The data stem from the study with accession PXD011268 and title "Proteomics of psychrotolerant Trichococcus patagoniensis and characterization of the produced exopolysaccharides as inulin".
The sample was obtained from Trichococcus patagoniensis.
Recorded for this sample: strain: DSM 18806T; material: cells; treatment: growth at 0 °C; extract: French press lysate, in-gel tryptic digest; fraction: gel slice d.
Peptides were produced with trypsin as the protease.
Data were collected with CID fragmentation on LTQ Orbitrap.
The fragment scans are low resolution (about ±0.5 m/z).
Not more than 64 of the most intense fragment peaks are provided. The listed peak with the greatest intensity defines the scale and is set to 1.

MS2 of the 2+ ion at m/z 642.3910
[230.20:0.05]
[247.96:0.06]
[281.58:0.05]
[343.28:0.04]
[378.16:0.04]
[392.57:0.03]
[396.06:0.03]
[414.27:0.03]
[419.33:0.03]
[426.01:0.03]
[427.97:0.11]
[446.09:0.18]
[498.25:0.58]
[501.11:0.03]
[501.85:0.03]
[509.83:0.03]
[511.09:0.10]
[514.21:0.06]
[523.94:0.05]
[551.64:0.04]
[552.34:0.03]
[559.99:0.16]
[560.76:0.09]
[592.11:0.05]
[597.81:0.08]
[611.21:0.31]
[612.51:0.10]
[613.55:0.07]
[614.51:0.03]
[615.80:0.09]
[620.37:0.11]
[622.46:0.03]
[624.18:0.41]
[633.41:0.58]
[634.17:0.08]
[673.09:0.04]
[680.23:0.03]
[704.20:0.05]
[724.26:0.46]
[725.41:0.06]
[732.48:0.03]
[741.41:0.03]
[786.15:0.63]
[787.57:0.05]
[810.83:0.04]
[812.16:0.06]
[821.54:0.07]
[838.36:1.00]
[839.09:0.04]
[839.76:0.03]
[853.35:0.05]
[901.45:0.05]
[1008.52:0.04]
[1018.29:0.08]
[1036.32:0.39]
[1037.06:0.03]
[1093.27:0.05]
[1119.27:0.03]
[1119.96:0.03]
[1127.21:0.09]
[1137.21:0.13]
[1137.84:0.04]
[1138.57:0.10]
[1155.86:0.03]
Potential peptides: {"RLIDIINPTTK": "99%"}
Chemical formula: C57H102N16O17; Calculated monoisotopic mass: 1282.7609 Da; Mass error: +5.1 ppm; Explained intensity: 65%; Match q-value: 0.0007; Organism: Trichococcus patagoniensis; Neutral mass: 1282.767 Da; Stretches of unproven order: P8-T9
Fragment matches:
[230.20:0.05] "none"
[247.96:0.06] "y2"
[281.58:0.05] "none"
[343.28:0.04] "none"
[378.16:0.04] "none"
[392.57:0.03] "none"
[396.06:0.03] "none"
[414.27:0.03] "none"
[419.33:0.03] "none"
[426.01:0.03] "none"
[427.97:0.11] "y4-H2O"
[446.09:0.18] "y4"
[498.25:0.58] "b4"
[501.11:0.03] "none"
[501.85:0.03] "none"
[509.83:0.03] "none"
[511.09:0.10] "none"
[514.21:0.06] "none"
[523.94:0.05] "none"
[551.64:0.04] "none"
[552.34:0.03] "none"
[559.99:0.16] "y5"
[560.76:0.09] "none"
[592.11:0.05] "none"
[597.81:0.08] "none"
[611.21:0.31] "b5"
[612.51:0.10] "none"
[613.55:0.07] "none"
[614.51:0.03] "none"
[615.80:0.09] "none"
[620.37:0.11] "none"
[622.46:0.03] "none"
[624.18:0.41] "none"
[633.41:0.58] "precursor-H2O²⁺"
[634.17:0.08] "none"
[673.09:0.04] "y6"
[680.23:0.03] "none"
[704.20:0.05] "none"
[724.26:0.46] "b6"
[725.41:0.06] "b6 M+1"
[732.48:0.03] "none"
[741.41:0.03] "none"
[786.15:0.63] "y7"
[787.57:0.05] "none"
[810.83:0.04] "none"
[812.16:0.06] "none"
[821.54:0.07] "none"
[838.36:1.00] "b7"
[839.09:0.04] "none"
[839.76:0.03] "none"
[853.35:0.05] "none"
[901.45:0.05] "y8"
[1008.52:0.04] "none"
[1018.29:0.08] "b9-H2O"
[1036.32:0.39] "b9"
[1037.06:0.03] "none"
[1093.27:0.05] "none"
[1119.27:0.03] "none"
[1119.96:0.03] "none"
[1127.21:0.09] "y10"
[1137.21:0.13] "b10"
[1137.84:0.04] "none"
[1138.57:0.10] "none"
[1155.86:0.03] "none"